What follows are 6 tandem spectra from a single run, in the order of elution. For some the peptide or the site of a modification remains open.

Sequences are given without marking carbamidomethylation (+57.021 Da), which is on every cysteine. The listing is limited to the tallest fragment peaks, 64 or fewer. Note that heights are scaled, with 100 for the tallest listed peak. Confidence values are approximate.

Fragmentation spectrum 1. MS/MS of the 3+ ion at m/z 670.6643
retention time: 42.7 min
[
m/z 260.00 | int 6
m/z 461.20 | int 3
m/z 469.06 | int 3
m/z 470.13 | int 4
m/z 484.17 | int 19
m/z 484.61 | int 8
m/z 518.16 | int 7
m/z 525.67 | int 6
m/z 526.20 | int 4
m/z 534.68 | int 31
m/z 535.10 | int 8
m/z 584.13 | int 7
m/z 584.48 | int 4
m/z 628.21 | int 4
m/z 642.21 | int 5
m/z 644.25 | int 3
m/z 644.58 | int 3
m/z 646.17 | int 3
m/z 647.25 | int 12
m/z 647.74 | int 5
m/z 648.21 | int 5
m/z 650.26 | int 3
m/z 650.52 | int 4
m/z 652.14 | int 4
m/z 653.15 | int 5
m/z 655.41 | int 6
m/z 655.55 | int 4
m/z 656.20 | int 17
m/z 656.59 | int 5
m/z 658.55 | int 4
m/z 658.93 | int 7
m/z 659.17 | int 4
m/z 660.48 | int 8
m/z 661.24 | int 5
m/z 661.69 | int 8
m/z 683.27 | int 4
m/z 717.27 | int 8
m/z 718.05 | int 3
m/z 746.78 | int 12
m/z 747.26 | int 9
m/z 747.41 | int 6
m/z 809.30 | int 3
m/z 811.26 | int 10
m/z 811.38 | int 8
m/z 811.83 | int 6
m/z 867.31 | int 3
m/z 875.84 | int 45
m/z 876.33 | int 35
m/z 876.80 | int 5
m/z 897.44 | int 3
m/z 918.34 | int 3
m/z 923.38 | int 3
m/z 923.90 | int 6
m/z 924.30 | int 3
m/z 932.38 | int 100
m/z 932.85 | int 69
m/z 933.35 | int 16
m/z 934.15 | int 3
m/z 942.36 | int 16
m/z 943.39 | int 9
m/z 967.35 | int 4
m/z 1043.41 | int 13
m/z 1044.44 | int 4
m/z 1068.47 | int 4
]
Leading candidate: VHSESDKAITPQAQEELQ
Match probability: 99%
Explained peaks: b17(2+) (932.38), b16(2+) (875.84), b10(2+) (534.68), b9(2+) (484.17), y8 (942.36), y9 (1043.41), b12(2+) (647.25), b14(2+) (746.78), b15(2+) (811.26), y8 M+1 (943.39), y6 (717.27), y4 (518.16), y2 (260.00), y9 M+1 (1044.44), y5-H2O (628.21), b9 (967.35), b10 (1068.47), y5 (646.17)

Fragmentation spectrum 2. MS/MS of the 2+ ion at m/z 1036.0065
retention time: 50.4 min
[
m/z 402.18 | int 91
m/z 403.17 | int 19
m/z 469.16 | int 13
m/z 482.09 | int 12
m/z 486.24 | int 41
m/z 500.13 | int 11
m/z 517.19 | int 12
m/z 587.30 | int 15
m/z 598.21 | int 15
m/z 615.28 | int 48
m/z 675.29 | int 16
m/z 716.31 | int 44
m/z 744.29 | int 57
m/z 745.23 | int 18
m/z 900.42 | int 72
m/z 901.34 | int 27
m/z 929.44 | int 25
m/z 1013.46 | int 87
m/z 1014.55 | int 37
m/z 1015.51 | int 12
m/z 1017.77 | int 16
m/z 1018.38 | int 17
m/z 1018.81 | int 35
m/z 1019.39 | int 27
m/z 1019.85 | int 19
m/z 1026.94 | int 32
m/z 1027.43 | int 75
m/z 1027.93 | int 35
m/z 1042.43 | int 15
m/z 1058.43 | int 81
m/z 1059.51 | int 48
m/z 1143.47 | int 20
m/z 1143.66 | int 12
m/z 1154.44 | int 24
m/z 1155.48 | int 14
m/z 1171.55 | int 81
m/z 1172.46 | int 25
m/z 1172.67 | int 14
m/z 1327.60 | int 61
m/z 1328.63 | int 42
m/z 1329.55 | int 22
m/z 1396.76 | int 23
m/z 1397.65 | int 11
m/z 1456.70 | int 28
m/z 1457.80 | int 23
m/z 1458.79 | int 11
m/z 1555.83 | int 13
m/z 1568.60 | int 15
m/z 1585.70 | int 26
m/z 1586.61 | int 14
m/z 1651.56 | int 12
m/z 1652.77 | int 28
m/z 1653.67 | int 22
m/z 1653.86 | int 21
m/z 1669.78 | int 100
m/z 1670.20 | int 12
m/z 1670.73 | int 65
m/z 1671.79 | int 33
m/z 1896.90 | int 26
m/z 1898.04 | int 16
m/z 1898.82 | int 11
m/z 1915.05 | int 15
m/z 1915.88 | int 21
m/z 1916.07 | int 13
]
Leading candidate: RSLEEEGQELPQSADVQR
Match probability: 99%
Explained peaks: b15 (1669.78), y3 (402.18), y9 (1013.46), b9 (1058.43), b10 (1171.55), precursor-H2O(2+) (1027.43), y8 (900.42), y12 (1327.60), b6 (744.29), b9 M+1 (1059.51), b5 (615.28), a6 (716.31), y12 M+1 (1328.63), b4 (486.24), y9 M+1 (1014.55), precursor-NH3(2+) (1027.93), y13 (1456.70), b15-NH3 (1652.77), y8 M+1 (901.34), y14 (1585.70), b17 (1896.90), b10 M+1 (1172.46), b8 (929.44), b10-NH3 (1154.44), b12 (1396.76), y13 M+1 (1457.80), b15-NH3 M+1 (1653.67), y3 M+1 (403.17), b6 M+1 (745.23), b17 M+1 (1898.04), y6 (675.29), a5 (587.30), y14-NH3 (1568.60), b5-NH3 (598.21), y14 M+1 (1586.61), b10-NH3 M+1 (1155.48), b4-NH3 (469.16), y4 (517.19), y4-NH3 (500.13), b12 M+1 (1397.65)

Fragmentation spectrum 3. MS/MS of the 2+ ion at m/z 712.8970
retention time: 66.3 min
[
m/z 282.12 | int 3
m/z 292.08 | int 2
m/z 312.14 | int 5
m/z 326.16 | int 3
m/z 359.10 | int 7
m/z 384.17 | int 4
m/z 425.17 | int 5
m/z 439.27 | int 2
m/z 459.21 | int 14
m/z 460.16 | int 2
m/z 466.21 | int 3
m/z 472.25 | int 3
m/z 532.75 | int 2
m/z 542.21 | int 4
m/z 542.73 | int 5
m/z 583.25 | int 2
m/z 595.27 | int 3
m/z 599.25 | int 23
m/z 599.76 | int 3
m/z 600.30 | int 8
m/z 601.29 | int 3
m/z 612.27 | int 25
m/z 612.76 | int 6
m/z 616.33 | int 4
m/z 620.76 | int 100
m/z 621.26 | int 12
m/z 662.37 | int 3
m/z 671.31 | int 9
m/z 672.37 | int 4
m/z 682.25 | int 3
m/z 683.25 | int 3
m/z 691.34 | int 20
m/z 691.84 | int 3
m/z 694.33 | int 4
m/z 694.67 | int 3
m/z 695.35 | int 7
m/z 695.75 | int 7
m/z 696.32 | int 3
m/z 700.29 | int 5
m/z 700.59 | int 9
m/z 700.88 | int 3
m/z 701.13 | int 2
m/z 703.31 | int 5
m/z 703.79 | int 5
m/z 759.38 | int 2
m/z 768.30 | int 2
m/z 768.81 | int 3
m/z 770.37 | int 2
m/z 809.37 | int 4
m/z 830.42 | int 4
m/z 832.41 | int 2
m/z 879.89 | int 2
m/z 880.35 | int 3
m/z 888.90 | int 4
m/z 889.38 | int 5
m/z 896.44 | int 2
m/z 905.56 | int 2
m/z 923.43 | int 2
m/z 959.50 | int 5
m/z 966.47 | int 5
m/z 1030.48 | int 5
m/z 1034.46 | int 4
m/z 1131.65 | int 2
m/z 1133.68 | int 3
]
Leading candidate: LAPLAEDVR(cit)GNLR
Match probability: 90%
Explained peaks: y11(2+) (620.76), y11-H2O(2+) or y11-NH3(2+) (612.27), y5-NH3 (599.25), y4 (459.21), b9 (966.47), y8 (959.50), y9 (1030.48), y7 (830.42), y5 (616.33), y3-H2O (384.17), b8 (809.37), b6 (595.27), b5 (466.21), b3 (282.12), y4 M+1 (460.16)

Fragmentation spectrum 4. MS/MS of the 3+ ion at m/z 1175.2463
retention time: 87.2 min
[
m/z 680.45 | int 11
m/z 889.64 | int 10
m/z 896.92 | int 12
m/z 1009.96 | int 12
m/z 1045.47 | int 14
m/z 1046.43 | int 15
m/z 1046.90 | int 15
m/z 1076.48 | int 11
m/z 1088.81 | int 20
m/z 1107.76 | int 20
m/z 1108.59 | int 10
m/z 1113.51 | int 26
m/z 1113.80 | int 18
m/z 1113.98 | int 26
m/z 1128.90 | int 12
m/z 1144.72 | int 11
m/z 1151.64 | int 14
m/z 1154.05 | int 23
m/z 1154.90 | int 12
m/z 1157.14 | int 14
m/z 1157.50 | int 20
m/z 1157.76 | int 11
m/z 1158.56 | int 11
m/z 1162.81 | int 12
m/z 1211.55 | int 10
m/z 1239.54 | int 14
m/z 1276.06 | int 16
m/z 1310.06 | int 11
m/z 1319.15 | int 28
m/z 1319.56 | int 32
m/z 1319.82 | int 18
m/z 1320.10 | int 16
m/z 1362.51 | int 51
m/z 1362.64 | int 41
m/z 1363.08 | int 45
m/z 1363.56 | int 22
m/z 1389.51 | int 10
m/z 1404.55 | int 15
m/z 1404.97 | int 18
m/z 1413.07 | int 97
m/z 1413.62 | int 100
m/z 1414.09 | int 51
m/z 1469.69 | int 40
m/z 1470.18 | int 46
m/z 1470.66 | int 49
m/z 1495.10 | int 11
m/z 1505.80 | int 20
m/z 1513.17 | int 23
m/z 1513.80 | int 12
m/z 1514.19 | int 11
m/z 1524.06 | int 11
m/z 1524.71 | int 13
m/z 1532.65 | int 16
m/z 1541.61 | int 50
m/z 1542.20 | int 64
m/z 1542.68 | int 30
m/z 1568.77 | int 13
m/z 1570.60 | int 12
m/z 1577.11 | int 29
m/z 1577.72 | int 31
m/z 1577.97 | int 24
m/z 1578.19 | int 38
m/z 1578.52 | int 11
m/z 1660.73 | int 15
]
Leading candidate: AIGQAGSLTSSEDTLTVVTADHSHVFTFGGYTPR at M+1
Match probability: 99%
Explained peaks: y26(2+) (1413.07), y29(2+) (1542.20), y25(2+) (1362.51), y27(2+) (1470.18), y24(2+) (1319.56), y30(2+) (1577.72), y21(2+) (1154.05), y28(2+) (1513.17), y13 (1505.80), y32(3+) (1113.80), b16 (1532.65), y23(2+) (1276.06), y19(2+) (1046.90), y9 (1045.47), b25(2+) (1239.54), y16(2+) (896.92), b21(2+) (1009.96), b8-H2O (680.45), y10 or y21-H2O(2+) (1144.72), y22(2+) (1211.55)

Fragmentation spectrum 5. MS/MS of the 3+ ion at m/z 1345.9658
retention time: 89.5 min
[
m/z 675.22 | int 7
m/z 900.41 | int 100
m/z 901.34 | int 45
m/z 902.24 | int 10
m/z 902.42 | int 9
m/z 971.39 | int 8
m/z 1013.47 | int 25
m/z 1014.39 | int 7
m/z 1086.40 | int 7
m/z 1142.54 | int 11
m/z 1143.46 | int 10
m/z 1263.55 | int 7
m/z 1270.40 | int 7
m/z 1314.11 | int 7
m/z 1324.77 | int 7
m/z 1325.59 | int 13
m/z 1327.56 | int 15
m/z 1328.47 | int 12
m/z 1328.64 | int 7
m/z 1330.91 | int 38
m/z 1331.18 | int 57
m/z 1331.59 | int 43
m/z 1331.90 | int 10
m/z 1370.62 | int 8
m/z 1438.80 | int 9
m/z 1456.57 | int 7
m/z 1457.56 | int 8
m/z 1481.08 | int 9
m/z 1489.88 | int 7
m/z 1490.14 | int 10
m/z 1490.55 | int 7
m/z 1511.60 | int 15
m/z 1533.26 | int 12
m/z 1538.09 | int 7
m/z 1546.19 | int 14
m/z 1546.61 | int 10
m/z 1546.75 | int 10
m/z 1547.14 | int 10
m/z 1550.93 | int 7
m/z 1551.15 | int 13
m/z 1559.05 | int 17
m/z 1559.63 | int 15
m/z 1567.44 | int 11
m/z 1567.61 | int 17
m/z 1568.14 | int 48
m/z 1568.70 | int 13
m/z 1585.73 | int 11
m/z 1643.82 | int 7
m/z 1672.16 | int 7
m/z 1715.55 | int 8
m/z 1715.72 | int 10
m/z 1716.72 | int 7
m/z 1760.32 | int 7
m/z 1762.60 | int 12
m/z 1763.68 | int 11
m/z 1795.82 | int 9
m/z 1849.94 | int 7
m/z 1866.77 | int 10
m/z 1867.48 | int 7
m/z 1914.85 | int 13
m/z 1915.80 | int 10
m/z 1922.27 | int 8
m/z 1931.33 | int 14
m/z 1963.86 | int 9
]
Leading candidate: NLEEEEN(deam)LGKGEYQESLRSLEEEGQELPQSADVQR at M+2
Match probability: 35%
Other candidates: N(deam)LEEEENLGKGEYQESLRSLEEEGQELPQSADVQR at M+2 (30%); NLEEEENLGKGEYQ(deam)ESLRSLEEEGQELPQSADVQR at M+2 (15%); something else (20%)
Explained peaks (best match): y8 (900.41), b27(2+) (1568.14), y8 M+1 (901.34), y9 (1013.47), b26(2+) (1511.60), y12 (1327.56), b12-H2O (1325.59), y17 (1914.85), y12 M+1 (1328.47), y14 (1585.73), y10 (1142.54), b33(2+) (1866.77), y17 M+1 (1915.80), y10 M+1 (1143.46), b17 (1963.86), y13 M+1 (1457.56), y13 (1456.57), y9 M+1 (1014.39), y6 (675.22)

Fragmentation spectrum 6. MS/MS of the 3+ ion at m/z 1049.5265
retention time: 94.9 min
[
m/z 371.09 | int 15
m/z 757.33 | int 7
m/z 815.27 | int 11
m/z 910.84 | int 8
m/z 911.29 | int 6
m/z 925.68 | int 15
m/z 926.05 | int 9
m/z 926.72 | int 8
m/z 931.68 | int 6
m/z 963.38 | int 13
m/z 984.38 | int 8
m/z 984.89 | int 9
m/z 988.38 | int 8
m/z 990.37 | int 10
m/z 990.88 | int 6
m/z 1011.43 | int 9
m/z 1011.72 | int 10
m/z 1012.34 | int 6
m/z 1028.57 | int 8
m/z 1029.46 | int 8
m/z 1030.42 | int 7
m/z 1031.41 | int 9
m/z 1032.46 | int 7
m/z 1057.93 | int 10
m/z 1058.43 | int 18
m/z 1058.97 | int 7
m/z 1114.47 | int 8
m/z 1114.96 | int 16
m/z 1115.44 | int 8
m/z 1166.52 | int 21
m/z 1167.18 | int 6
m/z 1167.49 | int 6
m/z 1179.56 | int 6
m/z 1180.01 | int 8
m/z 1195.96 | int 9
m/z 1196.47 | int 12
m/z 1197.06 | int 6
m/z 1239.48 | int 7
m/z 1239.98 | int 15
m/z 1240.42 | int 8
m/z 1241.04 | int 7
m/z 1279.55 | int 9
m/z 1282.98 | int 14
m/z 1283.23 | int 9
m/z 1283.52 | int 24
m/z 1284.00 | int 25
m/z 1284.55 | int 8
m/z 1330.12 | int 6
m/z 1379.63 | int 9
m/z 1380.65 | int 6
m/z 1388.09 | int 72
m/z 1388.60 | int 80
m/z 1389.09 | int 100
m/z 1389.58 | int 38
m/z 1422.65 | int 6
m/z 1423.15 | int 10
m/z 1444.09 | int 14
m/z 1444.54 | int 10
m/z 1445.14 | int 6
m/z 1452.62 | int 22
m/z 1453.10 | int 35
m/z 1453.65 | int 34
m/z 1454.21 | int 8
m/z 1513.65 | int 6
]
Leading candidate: LKEPISSYIFFCFPHIHTIYYGEQR at M+1
Match probability: 99%
Explained peaks: y22(2+) (1388.60), y23(2+) (1453.10), y20(2+) (1283.52), y9 (1166.52), y16(2+) (1058.43), y17(2+) (1114.96), y19(2+) (1239.98), b3 (371.09), y18(2+) (1196.47), y6 (815.27), b16(2+) (990.37), y24(3+) (1011.72), y22(3+) (926.05), y10 (1279.55), y15(2+) (984.89), b9 (1031.41), y14(2+) (910.84), y12(2+) (757.33), y12 (1513.65)

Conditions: The sample under study is from Homo sapiens. Dental pulp from third molars of postpartum individuals (4-12 months) and control individuals was analysed by shotgun proteomics to test whether pregnancy-specific proteins can be detected. The design compares postpartum samples with nulliparous female or male controls. Sample details: material: dental pulp. Proteins were subjected to digestion with trypsin. The peptide ions were fragmented by CID; the mass spectrometer was LTQ Orbitrap Elite. Low-resolution MS/MS; allow 0.5 m/z on fragment masses.